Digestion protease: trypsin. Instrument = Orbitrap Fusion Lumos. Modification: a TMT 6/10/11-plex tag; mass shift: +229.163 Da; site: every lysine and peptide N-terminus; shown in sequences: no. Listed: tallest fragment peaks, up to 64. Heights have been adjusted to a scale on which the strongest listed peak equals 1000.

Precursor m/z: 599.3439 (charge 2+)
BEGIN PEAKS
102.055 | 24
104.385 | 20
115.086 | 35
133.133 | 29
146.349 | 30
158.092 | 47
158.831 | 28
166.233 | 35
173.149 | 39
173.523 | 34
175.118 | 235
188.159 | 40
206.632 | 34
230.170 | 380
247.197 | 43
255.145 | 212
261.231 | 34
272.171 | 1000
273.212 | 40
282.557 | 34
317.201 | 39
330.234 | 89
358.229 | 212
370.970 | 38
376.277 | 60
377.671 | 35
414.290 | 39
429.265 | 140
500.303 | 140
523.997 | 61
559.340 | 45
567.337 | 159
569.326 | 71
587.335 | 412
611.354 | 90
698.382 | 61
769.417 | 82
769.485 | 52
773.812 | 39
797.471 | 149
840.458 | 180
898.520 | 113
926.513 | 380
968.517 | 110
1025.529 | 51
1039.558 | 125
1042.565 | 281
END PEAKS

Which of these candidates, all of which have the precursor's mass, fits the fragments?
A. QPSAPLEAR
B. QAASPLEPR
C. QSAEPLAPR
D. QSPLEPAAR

Option B. b and y ions that find a matching peak: 3 for A, 12 for B, 5 for C and 3 for D.

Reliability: near certain
Annotated peaks: y(1)+ at 175.12, y(2)+ at 272.17, y(5)+ at 611.35, y(6)+ at 698.38, y(7)+ at 769.42, y(8)+ at 840.46, b(1)+ at 358.23, b(2)+ at 429.27, b(3)+ at 500.30, b(4)+ at 587.34, b(6)+ at 797.47, b(7)+ at 926.51, y(1)-NH3+ at 158.09, y(2)-NH3+ at 255.15, b(4)-H2O+ at 569.33, a(1)+ at 330.23, a(4)+ at 559.34, a(7)+ at 898.52, E immonium at 102.06, tag ion at 230.17